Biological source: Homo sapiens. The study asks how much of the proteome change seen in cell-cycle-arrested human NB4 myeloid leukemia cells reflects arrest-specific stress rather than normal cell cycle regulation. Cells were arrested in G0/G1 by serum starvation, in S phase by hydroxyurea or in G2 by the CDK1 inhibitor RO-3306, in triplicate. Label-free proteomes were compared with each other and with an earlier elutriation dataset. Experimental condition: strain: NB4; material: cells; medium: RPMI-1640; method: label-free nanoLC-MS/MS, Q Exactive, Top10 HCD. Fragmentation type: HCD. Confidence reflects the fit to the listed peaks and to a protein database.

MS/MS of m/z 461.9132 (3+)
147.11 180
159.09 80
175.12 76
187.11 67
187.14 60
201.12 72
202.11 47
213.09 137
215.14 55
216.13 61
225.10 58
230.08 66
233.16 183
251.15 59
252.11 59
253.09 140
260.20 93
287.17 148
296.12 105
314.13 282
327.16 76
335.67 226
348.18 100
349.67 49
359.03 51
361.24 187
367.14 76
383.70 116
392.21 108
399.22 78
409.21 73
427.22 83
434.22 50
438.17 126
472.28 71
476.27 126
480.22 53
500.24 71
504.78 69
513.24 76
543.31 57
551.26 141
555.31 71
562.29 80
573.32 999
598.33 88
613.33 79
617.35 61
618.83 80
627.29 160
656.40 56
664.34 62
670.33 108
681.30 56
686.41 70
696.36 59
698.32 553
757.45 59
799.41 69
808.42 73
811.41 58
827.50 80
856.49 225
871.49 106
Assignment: FLDHNALPDTLK
ID confidence: 99%
Elemental formula: C63H98N16O19
Mass error: -1.2 ppm
Matched intensity: 65%
Bonds covered: 11 of 11
Neutral mass: 1382.718 Da
What each peak is: 147.11 y1, 187.14 TL-CO internal, 213.09 PD internal, 215.14 TL internal, 225.10 DH-CO internal, 233.16 a2, 252.11 HN internal, 253.09 DH internal, 260.20 y2, 287.17 y5++, 296.12 PDT-H2O internal, 314.13 PDT internal, 349.67 b6++, 361.24 y3, 367.14 DHN internal, 427.22 LPDT internal, 438.17 DHNA internal, 476.27 y4, 480.22 LDHN internal, 504.78 y9++, 513.24 b4, 555.31 y5-H2O, 562.29 y10++, 573.32 y5, 618.83 y11++, 627.29 b5, 670.33 a6, 681.30 b6-NH3, 686.41 y6, 698.32 b6, 757.45 y7, 811.41 b7, 871.49 y8